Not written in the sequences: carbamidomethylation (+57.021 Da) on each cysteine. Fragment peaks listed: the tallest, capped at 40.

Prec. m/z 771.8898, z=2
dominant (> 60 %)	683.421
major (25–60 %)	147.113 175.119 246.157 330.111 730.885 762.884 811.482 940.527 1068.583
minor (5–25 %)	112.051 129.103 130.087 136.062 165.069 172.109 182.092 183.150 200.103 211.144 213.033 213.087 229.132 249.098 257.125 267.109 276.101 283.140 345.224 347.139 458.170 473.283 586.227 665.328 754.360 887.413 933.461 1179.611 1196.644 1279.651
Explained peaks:
175.119: y1 +R
246.157: y2 +A
345.224: y3 +V
473.283: y4 +Q
683.421: y6 +PL
811.482: y7 +Q
940.527: y8 +E
1068.583: y9 +Q
1196.644: y10 +Q
200.103: b2 +QA
347.139: b3 +M[+15.9949]
229.132: y2-NH3
1179.611: y10-NH3
182.092: b2-H2O
283.140: b3-CH4SO
330.111: b3-NH3
458.170: b4-NH3
586.227: b5-NH3
172.109: a2
762.884: p-H2O++
183.150: PL-CO internal
211.144: PL internal
257.125: QQ internal
276.101: M[+15.9949]Q internal
Assignment: QAM[+15.9949]QQEQPLQVAR (prob. 99%)
Chemical formula: C63H107N21O22S
Mass error: +2.0 ppm
Source protein: 26S proteasome regulatory subunit 7 (rpt-1, Q18787)
Location: 87-99

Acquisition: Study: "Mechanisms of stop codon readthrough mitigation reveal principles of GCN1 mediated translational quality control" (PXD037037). Species in the dataset: Caenorhabditis elegans and Homo sapiens. enzyme=trypsin. MS2 spectra: HCD, acquired on Q Exactive HF.